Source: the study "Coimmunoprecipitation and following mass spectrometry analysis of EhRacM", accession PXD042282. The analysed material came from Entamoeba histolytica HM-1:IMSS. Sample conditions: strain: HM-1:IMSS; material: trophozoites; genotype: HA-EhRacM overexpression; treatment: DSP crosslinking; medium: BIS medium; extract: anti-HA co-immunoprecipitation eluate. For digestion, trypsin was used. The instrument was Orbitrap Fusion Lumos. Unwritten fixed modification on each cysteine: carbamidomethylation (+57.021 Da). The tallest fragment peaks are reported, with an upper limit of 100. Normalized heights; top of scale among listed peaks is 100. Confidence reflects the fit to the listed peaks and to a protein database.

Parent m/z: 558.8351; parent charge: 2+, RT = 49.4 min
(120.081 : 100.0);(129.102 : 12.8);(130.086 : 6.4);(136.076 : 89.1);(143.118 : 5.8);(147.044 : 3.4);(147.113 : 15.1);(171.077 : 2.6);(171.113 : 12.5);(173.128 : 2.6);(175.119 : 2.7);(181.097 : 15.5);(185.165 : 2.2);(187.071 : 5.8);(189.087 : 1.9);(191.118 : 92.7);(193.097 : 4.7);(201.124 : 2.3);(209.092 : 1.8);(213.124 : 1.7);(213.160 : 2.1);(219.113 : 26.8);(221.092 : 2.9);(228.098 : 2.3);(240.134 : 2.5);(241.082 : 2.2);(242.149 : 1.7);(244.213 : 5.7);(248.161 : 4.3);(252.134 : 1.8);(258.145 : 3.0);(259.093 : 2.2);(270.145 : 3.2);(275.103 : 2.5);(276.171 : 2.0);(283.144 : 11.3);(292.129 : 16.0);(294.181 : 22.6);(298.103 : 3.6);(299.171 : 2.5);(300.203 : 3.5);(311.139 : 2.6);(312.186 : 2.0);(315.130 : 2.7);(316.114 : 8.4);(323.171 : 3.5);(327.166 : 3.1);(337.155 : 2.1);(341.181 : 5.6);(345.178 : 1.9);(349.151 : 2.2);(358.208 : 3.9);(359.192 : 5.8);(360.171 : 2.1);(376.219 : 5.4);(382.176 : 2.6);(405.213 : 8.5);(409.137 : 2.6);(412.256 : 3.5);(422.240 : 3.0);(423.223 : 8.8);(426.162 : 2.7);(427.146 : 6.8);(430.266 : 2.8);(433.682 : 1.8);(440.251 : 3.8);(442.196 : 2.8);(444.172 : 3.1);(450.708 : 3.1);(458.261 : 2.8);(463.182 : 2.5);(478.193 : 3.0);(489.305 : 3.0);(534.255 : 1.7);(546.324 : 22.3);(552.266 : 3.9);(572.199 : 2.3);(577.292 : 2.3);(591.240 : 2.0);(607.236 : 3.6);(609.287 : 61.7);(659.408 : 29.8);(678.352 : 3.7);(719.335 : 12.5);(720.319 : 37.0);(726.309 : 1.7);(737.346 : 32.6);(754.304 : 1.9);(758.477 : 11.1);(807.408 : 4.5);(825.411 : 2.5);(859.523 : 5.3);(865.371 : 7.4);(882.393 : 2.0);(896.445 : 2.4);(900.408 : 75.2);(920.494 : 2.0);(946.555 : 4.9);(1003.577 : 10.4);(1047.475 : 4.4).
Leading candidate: LGSTVIGIQTK
Estimated confidence: 99%
Calculated monoisotopic mass: 1115.6550 Da; Error: +0.6 ppm; Intensity explained: 18%; Protein: Proteasome subunit alpha type-5 (EHI_004760, Q94561)
Matched peaks: 129.102 -> y1-H2O, 130.086 -> y1-NH3, 143.118 -> a2, 147.113 -> y1, 171.113 -> b2, 240.134 -> b3-H2O, 248.161 -> y2, 258.145 -> b3, 341.181 -> b4-H2O, 358.208 -> y3-H2O, 359.192 -> b4, 376.219 -> y3, 430.266 -> y8++, 440.251 -> b5-H2O, 458.261 -> b5, 489.305 -> y4, 546.324 -> y5, 659.408 -> y6, 758.477 -> y7, 859.523 -> y8, 946.555 -> y9, 1003.577 -> y10
Probable co-eluting peptide: AFYQGEEFK, 2+, precursor 559.76. Ions: 219.113 -> b2, 294.181 -> y2, 382.176 -> b3, 423.223 -> y3, 552.266 -> y4, 609.287 -> y5, 737.346 -> y6, 900.408 -> y7, 1047.475 -> y8